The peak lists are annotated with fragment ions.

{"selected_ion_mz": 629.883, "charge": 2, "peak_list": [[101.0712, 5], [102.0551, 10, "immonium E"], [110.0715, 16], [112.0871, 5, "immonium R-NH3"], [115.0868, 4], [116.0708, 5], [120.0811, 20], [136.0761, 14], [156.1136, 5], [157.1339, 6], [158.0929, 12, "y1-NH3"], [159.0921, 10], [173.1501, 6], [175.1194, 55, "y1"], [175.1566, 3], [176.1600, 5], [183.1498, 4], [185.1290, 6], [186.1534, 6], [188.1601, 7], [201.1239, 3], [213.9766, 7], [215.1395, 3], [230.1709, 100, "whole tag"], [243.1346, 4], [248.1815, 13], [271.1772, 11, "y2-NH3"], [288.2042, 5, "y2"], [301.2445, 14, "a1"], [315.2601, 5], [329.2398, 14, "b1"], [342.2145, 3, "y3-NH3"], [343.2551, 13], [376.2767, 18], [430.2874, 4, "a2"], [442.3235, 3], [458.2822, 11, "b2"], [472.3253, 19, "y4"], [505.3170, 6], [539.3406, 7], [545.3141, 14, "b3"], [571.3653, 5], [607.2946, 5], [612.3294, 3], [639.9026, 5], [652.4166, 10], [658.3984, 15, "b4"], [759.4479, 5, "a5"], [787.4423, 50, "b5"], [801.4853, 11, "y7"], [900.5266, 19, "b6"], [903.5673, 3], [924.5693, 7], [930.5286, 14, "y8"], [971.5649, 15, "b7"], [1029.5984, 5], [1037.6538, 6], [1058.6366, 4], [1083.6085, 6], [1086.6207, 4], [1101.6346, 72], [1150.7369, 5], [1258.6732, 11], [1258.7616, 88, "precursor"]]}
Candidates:
1. [TMT6plex]-VESLELAIR (0.99)
Mods: a TMT 6/10/11-plex tag on the N-terminus; Elemental formula: C53[13C]4H100N13[15N]O17; Calculated mass: 1257.7495 Da; Share of listed intensity explained: 58%; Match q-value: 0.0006; Protein: Paladin (PALD1, Q9ULE6)

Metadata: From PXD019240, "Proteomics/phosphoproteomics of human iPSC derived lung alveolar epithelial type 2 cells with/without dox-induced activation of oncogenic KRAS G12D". The biological material was derived from Homo sapiens. The sample: strain: iPSC line with NKX2-1 GFP and SFTPC tdTomato reporters; material: iPSC-derived alveolar epithelial type 2 cells; genotype: doxycycline-inducible KRAS G12D in AAVS1; extract: whole proteome; tmt mix: doxycycline vs vehicle. Cleavage enzyme: trypsin. Spectrometer: Q Exactive HF-X. Fragment peaks have been charge-reduced to 1+ wherever their charge could be determined.